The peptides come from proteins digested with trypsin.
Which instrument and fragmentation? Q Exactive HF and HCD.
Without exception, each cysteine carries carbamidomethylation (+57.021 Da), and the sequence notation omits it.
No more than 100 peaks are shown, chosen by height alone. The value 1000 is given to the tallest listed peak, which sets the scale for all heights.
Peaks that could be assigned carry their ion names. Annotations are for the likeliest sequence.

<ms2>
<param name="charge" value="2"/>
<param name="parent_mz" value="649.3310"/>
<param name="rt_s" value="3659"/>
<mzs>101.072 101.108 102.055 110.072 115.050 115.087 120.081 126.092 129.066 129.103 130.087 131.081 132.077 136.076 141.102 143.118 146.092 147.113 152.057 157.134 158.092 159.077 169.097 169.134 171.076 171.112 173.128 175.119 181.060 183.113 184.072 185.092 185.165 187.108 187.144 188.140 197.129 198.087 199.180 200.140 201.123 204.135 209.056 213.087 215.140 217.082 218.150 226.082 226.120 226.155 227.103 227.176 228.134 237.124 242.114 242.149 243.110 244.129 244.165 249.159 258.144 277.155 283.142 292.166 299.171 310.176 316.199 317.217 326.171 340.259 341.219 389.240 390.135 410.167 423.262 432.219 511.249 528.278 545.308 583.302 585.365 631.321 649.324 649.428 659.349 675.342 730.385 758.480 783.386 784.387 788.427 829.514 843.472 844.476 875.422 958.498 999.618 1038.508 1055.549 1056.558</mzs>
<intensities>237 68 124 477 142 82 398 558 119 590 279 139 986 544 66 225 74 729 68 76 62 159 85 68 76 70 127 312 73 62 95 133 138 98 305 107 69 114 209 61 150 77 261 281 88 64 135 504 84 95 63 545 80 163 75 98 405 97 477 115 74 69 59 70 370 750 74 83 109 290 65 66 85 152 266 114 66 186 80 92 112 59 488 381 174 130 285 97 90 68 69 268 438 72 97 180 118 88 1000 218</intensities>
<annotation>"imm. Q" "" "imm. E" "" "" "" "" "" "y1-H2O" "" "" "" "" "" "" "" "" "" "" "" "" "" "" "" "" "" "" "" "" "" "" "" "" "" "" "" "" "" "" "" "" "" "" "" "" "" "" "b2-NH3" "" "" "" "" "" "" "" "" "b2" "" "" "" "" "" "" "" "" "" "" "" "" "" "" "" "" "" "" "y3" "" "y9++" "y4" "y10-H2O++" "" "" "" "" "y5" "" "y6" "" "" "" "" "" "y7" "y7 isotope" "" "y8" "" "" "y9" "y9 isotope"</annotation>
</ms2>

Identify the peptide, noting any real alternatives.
{"NQPDLANIREQ": 0.99}

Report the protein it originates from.
Uncharacterized protein F08B12.4 (F08B12.4, Q19191, Caenorhabditis elegans), residues 89 to 99 (other genes whose proteins hold it: 1).